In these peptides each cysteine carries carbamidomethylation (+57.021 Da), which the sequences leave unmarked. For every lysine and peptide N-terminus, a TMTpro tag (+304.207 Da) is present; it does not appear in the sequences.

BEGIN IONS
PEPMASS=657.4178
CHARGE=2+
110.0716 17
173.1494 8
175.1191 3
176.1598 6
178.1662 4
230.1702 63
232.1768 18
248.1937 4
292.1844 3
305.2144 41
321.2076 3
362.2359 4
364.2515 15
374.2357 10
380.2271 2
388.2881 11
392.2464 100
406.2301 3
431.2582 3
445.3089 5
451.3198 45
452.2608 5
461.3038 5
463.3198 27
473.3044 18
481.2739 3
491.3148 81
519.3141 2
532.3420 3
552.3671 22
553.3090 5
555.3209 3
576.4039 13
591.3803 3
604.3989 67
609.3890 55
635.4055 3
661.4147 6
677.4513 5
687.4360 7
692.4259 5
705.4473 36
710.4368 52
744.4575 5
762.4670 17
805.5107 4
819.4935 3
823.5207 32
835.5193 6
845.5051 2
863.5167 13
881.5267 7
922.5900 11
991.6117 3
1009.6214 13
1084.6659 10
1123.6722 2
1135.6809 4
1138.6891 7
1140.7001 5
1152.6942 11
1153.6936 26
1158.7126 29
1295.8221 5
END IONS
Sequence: SVLTGTK
Estimated probability: 99%
Not ruled out: none close
PTMs: only the fixed ones
Bond coverage: 6 of 6
From protein: Perilipin-4 (PLIN4, Q96Q06)
Measured neutral mass: 1312.821 Da
Interpreted peaks: {"y1": 451.32, "y2": 552.37, "y3": 609.39, "y4": 710.44, "y5": 823.52, "y6": 922.59, "b1": 392.25, "b2": 491.31, "b3": 604.40, "b4": 705.45, "b5": 762.47, "b6": 863.52, "y3-18": 591.38, "y4-18": 692.43, "y5-18": 805.51, "b2-18": 473.30, "b4-18": 687.44, "b5-18": 744.46, "b6-18": 845.51, "a1": 364.25, "a2": 463.32, "a3": 576.40, "a4": 677.45, "a6": 835.52, "tag ion": 305.21}

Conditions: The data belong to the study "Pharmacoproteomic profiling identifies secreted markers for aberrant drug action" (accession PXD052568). The sample analysed here came from Homo sapiens. Sample details: strain: HepaRG. For digestion, trypsin was used.